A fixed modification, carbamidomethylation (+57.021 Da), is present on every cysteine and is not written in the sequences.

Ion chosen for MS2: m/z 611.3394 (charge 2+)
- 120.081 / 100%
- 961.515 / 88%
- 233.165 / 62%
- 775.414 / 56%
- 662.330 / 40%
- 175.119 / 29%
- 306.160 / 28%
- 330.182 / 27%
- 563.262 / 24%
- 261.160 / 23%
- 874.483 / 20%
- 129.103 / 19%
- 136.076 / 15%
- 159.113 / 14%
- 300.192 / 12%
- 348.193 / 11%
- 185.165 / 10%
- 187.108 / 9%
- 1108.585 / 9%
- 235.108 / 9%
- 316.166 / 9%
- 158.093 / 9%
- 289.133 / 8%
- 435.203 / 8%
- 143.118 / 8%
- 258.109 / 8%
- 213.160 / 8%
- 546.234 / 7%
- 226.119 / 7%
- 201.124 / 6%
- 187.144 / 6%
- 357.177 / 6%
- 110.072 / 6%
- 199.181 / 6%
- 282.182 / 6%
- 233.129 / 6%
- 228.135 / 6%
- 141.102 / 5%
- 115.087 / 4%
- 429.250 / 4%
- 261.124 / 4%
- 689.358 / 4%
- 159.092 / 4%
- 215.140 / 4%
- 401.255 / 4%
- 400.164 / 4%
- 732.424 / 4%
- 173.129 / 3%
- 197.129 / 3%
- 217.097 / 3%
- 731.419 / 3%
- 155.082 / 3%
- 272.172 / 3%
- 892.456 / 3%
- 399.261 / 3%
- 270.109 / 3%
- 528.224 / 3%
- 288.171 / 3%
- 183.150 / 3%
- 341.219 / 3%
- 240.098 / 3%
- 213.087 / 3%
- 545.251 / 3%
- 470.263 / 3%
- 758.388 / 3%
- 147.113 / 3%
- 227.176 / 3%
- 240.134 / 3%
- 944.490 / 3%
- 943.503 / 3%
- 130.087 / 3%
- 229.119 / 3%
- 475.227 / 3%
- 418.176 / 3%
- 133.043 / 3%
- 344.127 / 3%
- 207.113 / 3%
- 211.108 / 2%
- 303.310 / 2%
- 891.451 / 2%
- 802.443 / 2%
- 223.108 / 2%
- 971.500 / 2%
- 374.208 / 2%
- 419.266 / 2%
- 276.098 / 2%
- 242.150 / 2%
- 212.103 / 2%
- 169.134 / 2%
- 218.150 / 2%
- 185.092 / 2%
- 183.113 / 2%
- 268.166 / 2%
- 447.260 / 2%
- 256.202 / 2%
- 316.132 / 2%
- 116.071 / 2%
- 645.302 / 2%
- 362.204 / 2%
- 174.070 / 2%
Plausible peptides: {"LFSVLVQEMR": "very high"}
Modified residues: none
Elemental formula: C55H92N14O15S
Matched intensity: 75%
Backbone bonds with an ion: 9 of 9
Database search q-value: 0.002
Protein: Chitinase-like protein 4 (Chil4, Q91Z98)
Protein positions: 154-163
Measured neutral mass: 1220.664 Da
Peptide ends: one end was not made by the enzyme
Residues whose order the peaks leave open: none
Fragment assignments: 120.081: imm F, 158.093: y1-NH3+, 159.113: internal SV-CO, 175.119: y1+, 185.165: internal VL-CO, 187.108: internal SV, 207.113: internal FS-CO, 213.160: internal VL, 217.097: internal FS-H2O, 228.135: internal VQ, 233.165: a2+, 235.108: internal FS, 240.098: internal QE-H2O, 258.109: internal QE, 261.160: b2+, 282.182: internal SVL-H2O, 289.133: y2-NH3+, 300.192: internal SVL, 306.160: y2+, 330.182: b3-H2O+, 341.219: internal LVQ, 348.193: b3+, 357.177: internal VQE, 399.261: internal SVLV, 418.176: y3-NH3+, 419.266: a4+, 429.250: b4-H2O+, 435.203: y3+, 447.260: b4+, 470.263: internal LVQE, 545.251: y4-H2O+, 546.234: y4-NH3+, 563.262: y4+, 645.302: y5-NH3+, 662.330: y5+, 758.388: y6-NH3+, 775.414: y6+, 874.483: y7+, 943.503: y8-H2O+, 944.490: y8-NH3+, 961.515: y8+, 1108.585: y9+

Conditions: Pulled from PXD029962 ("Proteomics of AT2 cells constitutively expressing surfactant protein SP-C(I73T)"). The sample comes from Mus musculus. The sample: strain: C57BL/6J; material: isolated lung alveolar type 2 cells; genotype: Sftpc I73T knock-in (I73T/CreERT). Peptides were generated by digestion with trypsin. Peptides were fragmented with HCD and the spectra were recorded on Q Exactive HF.